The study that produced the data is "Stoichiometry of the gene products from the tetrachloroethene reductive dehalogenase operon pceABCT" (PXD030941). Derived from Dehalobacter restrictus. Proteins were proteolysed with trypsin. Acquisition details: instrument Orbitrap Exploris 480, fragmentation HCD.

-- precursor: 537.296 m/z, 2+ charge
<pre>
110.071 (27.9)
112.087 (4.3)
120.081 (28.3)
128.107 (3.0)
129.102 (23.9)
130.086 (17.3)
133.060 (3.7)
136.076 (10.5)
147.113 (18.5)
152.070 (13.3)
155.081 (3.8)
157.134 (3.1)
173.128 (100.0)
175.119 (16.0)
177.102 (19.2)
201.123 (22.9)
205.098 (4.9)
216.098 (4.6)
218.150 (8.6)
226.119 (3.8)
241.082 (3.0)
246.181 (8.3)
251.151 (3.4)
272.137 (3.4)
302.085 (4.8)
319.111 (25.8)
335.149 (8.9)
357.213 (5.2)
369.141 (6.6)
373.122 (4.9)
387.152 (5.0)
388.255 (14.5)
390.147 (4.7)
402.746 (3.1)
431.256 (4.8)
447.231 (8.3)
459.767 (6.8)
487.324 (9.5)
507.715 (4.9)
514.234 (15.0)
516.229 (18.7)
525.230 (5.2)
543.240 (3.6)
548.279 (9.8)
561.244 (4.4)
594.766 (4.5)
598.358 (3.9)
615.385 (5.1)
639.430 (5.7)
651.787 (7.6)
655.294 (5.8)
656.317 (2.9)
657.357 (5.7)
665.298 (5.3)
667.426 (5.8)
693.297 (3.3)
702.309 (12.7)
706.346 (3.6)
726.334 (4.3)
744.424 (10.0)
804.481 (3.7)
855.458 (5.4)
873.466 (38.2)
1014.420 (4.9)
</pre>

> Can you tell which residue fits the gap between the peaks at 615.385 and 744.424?
The residue matching the gap of 129.039 is glutamate (E), residue mass 129.043.

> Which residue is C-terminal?
Lysine (K)

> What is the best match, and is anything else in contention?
{"TVEEQVGIAK": "99%"}

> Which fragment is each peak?
y1-H2O at 129.102, y1-NH3 at 130.086, y1 at 147.113, a2 at 173.128, b2 at 201.123, y2 at 218.150, int(EEQ-H2O) at 369.141, int(EEQ) at 387.152, y4 at 388.255, y5 at 487.324, y6-NH3 at 598.358, y6 at 615.385, b7-NH3 at 726.334, y7 at 744.424, y8-H2O at 855.458, y8 at 873.466

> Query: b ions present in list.
b2.

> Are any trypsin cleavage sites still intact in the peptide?
No.

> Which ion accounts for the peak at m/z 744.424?
m/z 744.424 is y7: the last 7 residues (EQVGIAK), charge 1+.